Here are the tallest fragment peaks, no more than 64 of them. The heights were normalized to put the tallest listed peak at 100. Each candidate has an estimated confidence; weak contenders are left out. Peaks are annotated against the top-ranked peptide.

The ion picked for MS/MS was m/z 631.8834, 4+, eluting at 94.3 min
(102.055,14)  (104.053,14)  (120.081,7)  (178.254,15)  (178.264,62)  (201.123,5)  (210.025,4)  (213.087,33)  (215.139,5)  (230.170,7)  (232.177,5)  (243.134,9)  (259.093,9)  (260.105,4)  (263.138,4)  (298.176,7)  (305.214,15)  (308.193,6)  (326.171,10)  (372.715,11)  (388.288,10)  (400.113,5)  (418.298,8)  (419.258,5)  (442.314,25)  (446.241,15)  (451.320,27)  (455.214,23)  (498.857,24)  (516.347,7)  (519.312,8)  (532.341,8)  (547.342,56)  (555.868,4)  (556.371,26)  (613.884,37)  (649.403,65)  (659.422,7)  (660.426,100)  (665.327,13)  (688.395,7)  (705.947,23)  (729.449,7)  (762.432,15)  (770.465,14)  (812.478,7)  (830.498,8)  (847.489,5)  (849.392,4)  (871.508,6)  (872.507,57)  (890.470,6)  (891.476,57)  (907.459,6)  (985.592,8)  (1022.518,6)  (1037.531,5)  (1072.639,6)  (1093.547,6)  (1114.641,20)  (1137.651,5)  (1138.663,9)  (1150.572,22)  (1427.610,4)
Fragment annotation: 451.320 [y1] | 442.314 [y2++] | 498.857 [y3++] | 556.371 [y4++] | 613.884 [y5++] | 649.403 [y6++] | 705.947 [y7++] | 770.465 [y8++] | 418.298 [b1] | 547.342 [b2] | 660.426 [b3] | 872.507 [b5] | 985.592 [b6] | 1114.641 [b7] | 213.087 [int. PD] | 215.139 [int. EI-CO] | 243.134 [int. EI] | 326.171 [int. IPD] | 455.214 [int. EIPD] | 102.055 [imm. E] | 305.214 [tag ion]
Call: (tmtpro)-LEIPDLELADDLK(tmtpro)K(tmtpro)
Conf.: 0.99
Modifications: a TMTpro tag on the N-terminus, a TMTpro tag on K13 and a TMTpro tag on K14 | Formula: C96[13C]21H197N19[15N]6O34 | Monoisotopic mass: 2523.4981 Da | Share of listed intensity explained: 58% | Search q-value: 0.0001 | Protein: Titin (Ttn, A2ASS6) | Position in protein: 31230-31243 | Observed mass: 2523.504 Da | Order not shown by the fragments: P4-D5

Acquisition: organism=Mus musculus. The sample: material: heart. For digestion, trypsin was used. Instrument used: Orbitrap Fusion Lumos. Fragmentation used: HCD.